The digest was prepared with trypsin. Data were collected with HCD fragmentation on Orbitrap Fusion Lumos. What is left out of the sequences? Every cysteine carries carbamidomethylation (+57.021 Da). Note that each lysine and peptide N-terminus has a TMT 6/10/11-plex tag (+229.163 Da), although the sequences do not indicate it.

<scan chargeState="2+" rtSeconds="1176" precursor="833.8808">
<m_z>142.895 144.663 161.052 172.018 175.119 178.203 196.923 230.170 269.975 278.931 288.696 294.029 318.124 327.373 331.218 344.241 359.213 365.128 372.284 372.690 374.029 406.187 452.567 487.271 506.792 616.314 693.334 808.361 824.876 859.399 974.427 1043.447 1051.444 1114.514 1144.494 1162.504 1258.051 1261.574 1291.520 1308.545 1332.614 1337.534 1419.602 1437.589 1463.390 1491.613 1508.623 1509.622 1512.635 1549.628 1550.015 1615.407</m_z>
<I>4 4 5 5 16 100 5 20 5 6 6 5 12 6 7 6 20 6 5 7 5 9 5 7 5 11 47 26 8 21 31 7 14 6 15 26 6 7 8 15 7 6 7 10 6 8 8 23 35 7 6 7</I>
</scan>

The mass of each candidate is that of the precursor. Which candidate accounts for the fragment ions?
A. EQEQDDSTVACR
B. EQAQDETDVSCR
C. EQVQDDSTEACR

EQEQDDSTVACR, labeled A. A count of matched b and y ions gives 14 for A, 5 for B and 7 for C.

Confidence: 99%
What each peak is:
  175.119 y1
  230.170 cleaved tag
  318.124 y2-NH3
  331.218 a1
  359.213 b1
  406.187 y3
  487.271 b2
  616.314 b3
  693.334 y6
  808.361 y7
  824.876 precursor-H2O(2+)
  859.399 b5
  974.427 b6
  1043.447 b7-H2O
  1051.444 y9
  1144.494 b8-H2O
  1162.504 b8
  1261.574 b9
  1291.520 y11-NH3
  1308.545 y11
  1332.614 b10